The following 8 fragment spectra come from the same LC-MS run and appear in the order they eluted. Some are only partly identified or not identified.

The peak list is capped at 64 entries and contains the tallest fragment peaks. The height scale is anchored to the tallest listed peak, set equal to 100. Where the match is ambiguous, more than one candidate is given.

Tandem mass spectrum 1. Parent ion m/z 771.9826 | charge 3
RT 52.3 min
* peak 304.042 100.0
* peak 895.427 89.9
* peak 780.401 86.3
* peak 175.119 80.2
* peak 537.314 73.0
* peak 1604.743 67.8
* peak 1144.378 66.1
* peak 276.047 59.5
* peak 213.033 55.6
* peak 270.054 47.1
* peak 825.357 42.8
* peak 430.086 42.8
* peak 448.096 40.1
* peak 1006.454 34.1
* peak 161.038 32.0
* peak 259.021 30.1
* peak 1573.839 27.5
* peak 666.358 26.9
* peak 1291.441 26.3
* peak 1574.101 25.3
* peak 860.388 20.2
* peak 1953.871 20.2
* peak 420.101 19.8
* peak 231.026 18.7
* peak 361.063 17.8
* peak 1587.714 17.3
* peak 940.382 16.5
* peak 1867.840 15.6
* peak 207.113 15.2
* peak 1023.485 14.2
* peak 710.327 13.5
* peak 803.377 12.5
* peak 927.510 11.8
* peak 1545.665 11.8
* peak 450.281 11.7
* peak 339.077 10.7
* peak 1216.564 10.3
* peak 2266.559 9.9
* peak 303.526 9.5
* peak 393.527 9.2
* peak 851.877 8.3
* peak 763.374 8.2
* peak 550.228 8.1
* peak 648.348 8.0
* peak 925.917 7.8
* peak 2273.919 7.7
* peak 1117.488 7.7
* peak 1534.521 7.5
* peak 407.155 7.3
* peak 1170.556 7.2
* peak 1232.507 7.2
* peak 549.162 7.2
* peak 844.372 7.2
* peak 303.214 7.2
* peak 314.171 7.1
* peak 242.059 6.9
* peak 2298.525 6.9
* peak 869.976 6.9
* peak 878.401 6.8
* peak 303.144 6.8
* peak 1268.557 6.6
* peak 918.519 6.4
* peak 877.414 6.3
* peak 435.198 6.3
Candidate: unassigned
Neutral mass: 2312.926 Da

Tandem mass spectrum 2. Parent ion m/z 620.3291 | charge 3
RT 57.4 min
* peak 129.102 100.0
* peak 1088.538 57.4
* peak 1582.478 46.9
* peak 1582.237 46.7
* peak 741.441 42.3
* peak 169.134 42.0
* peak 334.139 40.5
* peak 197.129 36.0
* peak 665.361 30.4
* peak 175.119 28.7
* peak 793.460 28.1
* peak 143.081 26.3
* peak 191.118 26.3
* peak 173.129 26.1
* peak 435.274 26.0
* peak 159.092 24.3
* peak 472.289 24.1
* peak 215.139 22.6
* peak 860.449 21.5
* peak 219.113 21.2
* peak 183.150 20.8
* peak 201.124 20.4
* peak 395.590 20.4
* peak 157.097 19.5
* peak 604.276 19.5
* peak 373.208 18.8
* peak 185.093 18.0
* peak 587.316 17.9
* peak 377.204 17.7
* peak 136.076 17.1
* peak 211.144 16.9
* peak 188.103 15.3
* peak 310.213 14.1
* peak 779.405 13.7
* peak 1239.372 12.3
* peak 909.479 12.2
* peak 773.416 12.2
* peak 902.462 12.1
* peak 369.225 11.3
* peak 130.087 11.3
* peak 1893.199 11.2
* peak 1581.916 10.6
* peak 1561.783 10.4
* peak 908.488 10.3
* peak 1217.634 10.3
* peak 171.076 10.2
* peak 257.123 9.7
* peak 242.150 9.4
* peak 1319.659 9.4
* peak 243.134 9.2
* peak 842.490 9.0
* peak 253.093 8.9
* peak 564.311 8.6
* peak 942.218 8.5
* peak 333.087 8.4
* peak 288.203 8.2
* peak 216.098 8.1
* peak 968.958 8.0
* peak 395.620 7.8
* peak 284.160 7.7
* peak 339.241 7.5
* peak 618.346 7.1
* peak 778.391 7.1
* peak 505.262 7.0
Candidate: FADVPIKWESVDVTPR
Confidence: 0.99
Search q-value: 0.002 | Neutral mass: 1857.965 Da | Residues the ladder does not order: F1-A2, V4-P5, I6-K7, S10-V11, V13-P15
Assigned peaks:
* 159.092 = Imm-W
* 175.119 = y1
* 191.118 = a2
* 219.113 = b2
* 310.213 = int(VPI)
* 334.139 = b3
* 339.241 = int(PIK)
* 472.289 = y4
* 587.316 = y5
* 665.361 = y11²⁺
* 773.416 = y7
* 902.462 = y8
* 1088.538 = y9

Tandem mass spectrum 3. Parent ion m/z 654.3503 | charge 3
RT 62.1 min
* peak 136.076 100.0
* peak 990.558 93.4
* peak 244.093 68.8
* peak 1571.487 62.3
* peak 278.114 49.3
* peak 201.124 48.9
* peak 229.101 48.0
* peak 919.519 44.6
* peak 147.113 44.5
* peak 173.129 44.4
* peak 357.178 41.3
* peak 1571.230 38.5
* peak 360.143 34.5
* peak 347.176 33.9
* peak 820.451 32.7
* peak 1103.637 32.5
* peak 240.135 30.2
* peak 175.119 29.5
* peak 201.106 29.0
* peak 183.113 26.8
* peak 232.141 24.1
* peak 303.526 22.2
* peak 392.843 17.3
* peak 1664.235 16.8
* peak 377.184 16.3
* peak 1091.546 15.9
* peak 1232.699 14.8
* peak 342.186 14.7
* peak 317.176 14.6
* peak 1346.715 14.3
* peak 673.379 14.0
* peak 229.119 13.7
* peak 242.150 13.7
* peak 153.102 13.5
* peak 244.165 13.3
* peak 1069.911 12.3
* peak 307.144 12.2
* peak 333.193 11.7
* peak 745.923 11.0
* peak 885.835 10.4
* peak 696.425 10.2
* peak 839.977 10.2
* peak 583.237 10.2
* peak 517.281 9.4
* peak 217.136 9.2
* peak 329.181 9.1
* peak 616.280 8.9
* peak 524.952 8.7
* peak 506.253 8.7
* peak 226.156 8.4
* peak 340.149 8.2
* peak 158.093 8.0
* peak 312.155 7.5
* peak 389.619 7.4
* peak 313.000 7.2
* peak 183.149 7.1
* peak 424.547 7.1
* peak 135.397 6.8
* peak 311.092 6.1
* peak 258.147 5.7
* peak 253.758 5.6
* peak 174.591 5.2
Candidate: GSLQDIDQLAVFRPIC(cam)K at M+1
Confidence: 0.99
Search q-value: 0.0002 | Neutral mass: 1960.029 Da (M+1 peak) | Residues the ladder does not order: G1-L3, Q4-I6, D7-Q8, P14-I15
Assigned peaks:
* 147.113 = y1
* 240.135 = b3-H2O
* 258.147 = b3
* 307.144 = y2
* 329.181 = int(SLQ)
* 357.178 = int(LQD)
* 517.281 = y4
* 673.379 = y5
* 820.451 = y6
* 919.519 = y7
* 990.558 = y8
* 1103.637 = y9
* 1346.715 = y11

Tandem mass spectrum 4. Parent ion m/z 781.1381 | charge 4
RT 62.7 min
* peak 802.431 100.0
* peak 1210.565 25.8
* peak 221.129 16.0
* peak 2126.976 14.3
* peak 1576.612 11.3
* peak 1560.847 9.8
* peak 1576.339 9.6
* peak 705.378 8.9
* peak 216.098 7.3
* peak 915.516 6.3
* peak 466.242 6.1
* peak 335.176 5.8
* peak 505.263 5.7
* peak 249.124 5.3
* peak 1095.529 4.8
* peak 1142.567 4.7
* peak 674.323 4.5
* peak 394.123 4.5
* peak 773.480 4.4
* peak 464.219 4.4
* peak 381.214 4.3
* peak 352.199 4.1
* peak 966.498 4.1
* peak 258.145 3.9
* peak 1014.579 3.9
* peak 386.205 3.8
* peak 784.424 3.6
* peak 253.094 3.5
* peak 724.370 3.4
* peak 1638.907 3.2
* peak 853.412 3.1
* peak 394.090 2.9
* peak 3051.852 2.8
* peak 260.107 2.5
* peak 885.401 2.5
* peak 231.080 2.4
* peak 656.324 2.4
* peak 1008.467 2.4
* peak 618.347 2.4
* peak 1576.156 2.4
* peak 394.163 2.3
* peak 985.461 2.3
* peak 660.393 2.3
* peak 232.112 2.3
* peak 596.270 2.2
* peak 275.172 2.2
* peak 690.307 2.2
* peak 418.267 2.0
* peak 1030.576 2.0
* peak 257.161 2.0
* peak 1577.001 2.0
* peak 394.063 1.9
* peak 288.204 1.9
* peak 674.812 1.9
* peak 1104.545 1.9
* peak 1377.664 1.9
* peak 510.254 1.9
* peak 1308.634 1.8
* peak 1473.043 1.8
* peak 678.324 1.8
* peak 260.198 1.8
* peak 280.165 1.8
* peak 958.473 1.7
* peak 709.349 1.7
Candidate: TFM(ox)GSVSDYVIHHANTAVC(cam)VIPSITEQK at M+1
Confidence: 0.85
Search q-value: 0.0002 | Neutral mass: 3120.523 Da (M+1 peak) | Residues the ladder does not order: T1-F2, M3-C19, T25-E26, Q27-K28
Assigned peaks:
* 216.098 = int(NT)
* 221.129 = a2
* 232.112 = int(VC(cam)-CO)
* 249.124 = b2
* 257.161 = y2-H2O
* 258.145 = y2-NH3
* 260.107 = int(VC(cam))
* 275.172 = y2
* 386.205 = y3-H2O
* 505.263 = y4
* 618.347 = y5
* 656.324 = int(PSITEQ)
* 705.378 = y6
* 784.424 = y7-H2O
* 802.431 = y7
* 915.516 = y8
* 1014.579 = y9
* 1308.634 = b24²⁺

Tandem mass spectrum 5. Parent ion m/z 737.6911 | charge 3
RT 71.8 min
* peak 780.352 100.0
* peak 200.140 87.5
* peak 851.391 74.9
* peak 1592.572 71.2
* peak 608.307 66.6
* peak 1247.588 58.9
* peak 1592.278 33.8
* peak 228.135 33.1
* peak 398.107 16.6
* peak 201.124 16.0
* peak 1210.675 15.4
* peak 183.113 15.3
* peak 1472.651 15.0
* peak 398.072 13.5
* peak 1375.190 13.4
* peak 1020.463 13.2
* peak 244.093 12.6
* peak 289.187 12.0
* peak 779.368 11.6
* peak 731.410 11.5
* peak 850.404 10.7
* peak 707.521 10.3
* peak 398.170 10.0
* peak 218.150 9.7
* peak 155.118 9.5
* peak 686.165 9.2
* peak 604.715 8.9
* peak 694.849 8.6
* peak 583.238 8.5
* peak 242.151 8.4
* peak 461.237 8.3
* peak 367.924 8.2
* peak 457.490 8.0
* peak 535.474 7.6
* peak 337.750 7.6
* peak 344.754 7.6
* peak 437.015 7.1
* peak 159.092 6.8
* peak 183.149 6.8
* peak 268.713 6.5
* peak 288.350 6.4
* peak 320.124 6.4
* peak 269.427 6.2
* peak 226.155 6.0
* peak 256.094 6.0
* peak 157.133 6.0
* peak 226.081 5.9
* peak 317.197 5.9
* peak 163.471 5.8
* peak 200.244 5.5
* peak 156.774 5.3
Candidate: NIDKFINEASDLAGDFGN(deam)AAK
Confidence: 0.90
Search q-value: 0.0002 | Neutral mass: 2210.051 Da | Residues the ladder does not order: N1-I2, D3-I6, N7-D11, G14-D15, G17-N18, A20-K21
Assigned peaks:
* 200.140 = a2
* 201.124 = y2-NH3
* 218.150 = y2
* 226.081 = int(NE-H2O)
* 228.135 = b2
* 242.151 = int(LAG)
* 244.093 = int(NE)
* 289.187 = y3
* 320.124 = int(GDF)
* 461.237 = y5
* 608.307 = y6
* 731.410 = b6
* 780.352 = y8
* 851.391 = y9
* 1247.588 = b11

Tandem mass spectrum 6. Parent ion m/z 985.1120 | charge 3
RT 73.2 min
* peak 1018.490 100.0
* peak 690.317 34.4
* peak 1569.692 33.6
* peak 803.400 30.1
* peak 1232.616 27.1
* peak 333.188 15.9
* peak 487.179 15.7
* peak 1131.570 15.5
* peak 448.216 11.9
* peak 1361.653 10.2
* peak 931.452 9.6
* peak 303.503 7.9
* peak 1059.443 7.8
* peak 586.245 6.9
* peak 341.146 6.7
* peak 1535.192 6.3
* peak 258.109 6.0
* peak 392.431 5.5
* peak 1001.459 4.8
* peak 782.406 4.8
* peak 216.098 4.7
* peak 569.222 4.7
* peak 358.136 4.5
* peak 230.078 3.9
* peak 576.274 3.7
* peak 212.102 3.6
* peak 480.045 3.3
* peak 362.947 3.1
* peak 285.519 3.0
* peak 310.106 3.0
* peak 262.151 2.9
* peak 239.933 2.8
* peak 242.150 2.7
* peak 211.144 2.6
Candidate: N(deam)NQEVMDNLQNYQETISQLNQDASR
Confidence: 0.50
Not ruled out: NN(deam)QEVMDNLQNYQETISQLNQDASR, 0.45
Same sequence; the site is what is uncertain.
Neutral mass: 2952.314 Da
Assigned peaks, assuming the first:
* 216.098 = y4-NH3²⁺
* 230.078 = b2
* 242.150 = int(LQ)
* 258.109 = int(QE)
* 262.151 = y2
* 333.188 = y3
* 358.136 = b3
* 448.216 = y4
* 487.179 = b4
* 569.222 = b5-NH3
* 576.274 = y5
* 586.245 = b5
* 690.317 = y6
* 803.400 = y7
* 931.452 = y8
* 1001.459 = y9-NH3
* 1018.490 = y9
* 1059.443 = b9
* 1131.570 = y10
* 1232.616 = y11
* 1361.653 = y12

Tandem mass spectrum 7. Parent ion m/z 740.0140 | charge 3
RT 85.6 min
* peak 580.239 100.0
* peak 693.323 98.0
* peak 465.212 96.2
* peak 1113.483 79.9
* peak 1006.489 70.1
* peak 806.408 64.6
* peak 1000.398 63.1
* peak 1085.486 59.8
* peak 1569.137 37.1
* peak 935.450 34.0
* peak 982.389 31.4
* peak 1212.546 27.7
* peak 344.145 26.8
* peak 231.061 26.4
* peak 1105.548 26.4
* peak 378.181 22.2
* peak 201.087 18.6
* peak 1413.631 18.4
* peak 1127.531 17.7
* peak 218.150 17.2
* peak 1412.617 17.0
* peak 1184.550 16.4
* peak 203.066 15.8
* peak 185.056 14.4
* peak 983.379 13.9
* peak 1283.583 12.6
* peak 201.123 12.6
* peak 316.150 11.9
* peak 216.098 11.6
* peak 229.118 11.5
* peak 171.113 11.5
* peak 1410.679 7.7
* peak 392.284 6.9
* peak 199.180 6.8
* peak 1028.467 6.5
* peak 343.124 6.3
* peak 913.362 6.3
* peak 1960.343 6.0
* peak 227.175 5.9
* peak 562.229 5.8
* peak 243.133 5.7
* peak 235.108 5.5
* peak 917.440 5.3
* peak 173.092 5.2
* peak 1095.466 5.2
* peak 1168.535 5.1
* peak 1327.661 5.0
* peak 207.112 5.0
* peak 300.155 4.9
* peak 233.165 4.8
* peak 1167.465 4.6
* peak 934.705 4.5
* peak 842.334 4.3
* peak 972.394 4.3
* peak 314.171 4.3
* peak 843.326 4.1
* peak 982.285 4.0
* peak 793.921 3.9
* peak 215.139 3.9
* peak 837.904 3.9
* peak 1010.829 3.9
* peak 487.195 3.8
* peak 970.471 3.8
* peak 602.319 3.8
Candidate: no peptide assigned
Neutral mass: 2217.020 Da

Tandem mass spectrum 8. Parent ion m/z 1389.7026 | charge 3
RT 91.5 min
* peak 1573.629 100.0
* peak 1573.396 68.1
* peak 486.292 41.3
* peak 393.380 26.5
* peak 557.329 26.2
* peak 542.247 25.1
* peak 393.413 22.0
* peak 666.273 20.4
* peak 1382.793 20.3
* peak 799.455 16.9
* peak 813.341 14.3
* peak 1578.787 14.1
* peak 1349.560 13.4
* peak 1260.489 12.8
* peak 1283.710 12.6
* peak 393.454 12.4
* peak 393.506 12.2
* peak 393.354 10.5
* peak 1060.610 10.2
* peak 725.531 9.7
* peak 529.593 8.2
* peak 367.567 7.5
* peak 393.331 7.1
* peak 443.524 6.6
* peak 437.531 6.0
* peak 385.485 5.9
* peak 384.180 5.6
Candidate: (cam)-SSSFAEFSQSYAIPETVDPLSVSAQVVGNTLVLEAPLEK
Confidence: 0.35
Neutral mass: 4166.086 Da
Assigned peaks:
* 486.292 = y4
* 542.247 = int(PETVD)
* 557.329 = y5
* 666.273 = b6
* 799.455 = y7
* 813.341 = b7
* 1283.710 = y12
* 1349.560 = b12
* 1382.793 = y13

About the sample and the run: The analysed material came from Schistosoma mansoni. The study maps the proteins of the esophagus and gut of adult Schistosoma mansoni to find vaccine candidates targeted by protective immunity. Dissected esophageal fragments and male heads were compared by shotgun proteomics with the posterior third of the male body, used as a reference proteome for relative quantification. Sample details: material: esophageal fragment; time: adult, 45 days after mouse infection. Digestion enzyme: trypsin.